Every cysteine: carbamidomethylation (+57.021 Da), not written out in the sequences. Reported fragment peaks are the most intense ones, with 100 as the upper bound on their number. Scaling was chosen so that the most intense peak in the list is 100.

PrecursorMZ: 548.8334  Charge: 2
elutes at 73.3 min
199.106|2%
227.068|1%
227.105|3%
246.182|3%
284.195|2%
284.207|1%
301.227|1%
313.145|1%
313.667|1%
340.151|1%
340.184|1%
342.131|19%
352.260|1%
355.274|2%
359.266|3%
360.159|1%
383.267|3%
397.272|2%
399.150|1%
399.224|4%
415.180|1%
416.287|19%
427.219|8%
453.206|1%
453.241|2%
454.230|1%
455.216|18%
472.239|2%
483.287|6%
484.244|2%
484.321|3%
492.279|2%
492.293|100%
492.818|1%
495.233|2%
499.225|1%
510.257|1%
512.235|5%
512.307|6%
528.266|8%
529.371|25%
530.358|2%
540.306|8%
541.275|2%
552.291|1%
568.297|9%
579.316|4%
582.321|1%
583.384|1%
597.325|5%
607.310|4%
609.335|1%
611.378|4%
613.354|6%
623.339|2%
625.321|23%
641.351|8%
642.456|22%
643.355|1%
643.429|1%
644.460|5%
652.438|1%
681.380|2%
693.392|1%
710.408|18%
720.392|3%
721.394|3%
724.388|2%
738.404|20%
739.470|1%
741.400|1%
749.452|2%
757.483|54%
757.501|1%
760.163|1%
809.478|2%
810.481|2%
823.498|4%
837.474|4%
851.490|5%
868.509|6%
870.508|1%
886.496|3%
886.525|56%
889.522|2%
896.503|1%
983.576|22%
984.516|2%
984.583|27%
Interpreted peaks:
  199.106 int PE-CO
  227.105 int PE
  246.182 y2
  284.195 int ILG
  340.184 b3
  342.131 int PED
  359.266 y3
  383.267 int LGLV
  399.224 int DILG
  416.287 y4
  427.219 a4
  455.216 b4
  483.287 y9-H2O(2+)
  492.293 y9(2+)
  529.371 y5
  540.306 a5
  568.297 b5
  625.321 int PEDILG
  642.456 y6
  681.380 b6
  710.408 a7
  720.392 b7-H2O
  738.404 b7
  739.470 y7-H2O
  757.483 y7
  823.498 a8
  851.490 b8
  868.509 y8-H2O
  886.525 y8
  983.576 y9
  984.583 y9 isotope
Proposed peptides:
1) LPEDILGLVK - near certain
Mods: none | Theoretical neutral mass: 1095.6540 Da | Mass error: -1.6 ppm | Bonds covered: 8 of 9 | From protein: U6 snRNA-associated Sm-like protein LSm4 (LSM4, A0A818U0Y4) | Precursor neutral mass: 1095.652 Da | Order not shown by the fragments: V9-K10

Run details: organism=Adineta vaga. Proteins were digested with trypsin. Mass spectrometer used: timsTOF Pro.